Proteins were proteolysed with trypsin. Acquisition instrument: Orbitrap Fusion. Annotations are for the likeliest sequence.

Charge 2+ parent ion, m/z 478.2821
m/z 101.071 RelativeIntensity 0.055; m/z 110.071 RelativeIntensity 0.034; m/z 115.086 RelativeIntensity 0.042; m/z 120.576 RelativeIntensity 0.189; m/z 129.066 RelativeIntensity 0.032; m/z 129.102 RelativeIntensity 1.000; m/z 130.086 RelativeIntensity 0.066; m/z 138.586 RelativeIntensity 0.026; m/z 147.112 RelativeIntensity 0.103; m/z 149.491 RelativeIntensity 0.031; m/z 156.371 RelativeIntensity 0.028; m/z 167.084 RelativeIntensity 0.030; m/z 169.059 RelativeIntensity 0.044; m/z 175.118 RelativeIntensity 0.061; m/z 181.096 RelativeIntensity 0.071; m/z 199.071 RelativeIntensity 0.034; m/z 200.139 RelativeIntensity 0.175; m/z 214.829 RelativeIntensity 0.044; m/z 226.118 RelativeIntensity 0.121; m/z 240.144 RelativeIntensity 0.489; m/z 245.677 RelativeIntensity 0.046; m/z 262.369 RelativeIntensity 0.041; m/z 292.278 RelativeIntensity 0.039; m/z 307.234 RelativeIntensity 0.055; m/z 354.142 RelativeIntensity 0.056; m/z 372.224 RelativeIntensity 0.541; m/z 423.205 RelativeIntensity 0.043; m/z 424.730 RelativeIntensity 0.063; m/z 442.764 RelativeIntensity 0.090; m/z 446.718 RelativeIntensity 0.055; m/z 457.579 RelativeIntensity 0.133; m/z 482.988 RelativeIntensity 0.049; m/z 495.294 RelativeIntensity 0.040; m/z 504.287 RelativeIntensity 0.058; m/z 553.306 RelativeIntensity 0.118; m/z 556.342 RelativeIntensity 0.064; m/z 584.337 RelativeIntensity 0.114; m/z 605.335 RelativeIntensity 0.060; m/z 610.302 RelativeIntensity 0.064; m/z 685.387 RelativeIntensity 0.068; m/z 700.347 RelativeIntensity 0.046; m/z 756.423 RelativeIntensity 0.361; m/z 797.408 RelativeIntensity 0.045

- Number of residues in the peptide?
  The peptide has 9 residues.

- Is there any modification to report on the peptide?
  No, none.

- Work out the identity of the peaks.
  147.112 [y1 +K]; 372.224 [y3 +PQ]; 556.342 [y5 +AI]; 685.387 [y6 +E]; 756.423 [y7 +A]; 442.764 [y8^2 +K]; 200.139 [b2 +AK]; 584.337 [b6]; 129.102 [y1-18]; 130.086 [y1-17]; 101.071 [Imm-Q]

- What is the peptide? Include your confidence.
  AKAEAIPQK (almost certain)

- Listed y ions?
  y1, y3, y5, y6, y7 and y8.

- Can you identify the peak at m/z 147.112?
  That's y1 at m/z 147.112, in other words the last residue (K), charge 1+.

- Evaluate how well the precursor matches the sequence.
  The theoretical m/z is 478.2822, which gives an error of -0.2 ppm.